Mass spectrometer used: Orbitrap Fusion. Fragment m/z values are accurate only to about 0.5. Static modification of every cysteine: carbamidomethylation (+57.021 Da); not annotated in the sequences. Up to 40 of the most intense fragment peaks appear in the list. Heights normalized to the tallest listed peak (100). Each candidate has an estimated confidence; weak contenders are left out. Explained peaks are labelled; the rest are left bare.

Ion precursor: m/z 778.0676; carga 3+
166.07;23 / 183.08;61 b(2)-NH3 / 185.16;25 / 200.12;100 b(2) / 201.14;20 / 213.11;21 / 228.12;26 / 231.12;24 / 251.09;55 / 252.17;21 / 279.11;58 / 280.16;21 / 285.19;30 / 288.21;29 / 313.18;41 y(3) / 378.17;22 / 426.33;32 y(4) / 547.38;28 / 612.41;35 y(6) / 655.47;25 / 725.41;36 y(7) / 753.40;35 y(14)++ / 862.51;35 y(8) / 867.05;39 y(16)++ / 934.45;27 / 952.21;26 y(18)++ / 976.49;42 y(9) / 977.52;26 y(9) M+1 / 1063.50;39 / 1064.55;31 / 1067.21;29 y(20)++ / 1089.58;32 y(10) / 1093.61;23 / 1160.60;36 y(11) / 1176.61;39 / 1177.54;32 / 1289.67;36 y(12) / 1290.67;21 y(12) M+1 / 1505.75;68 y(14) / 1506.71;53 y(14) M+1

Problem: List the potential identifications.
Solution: AQTEGINISEEALNHLGEIGTK[Label:13C(6)15N(2)] (0.99)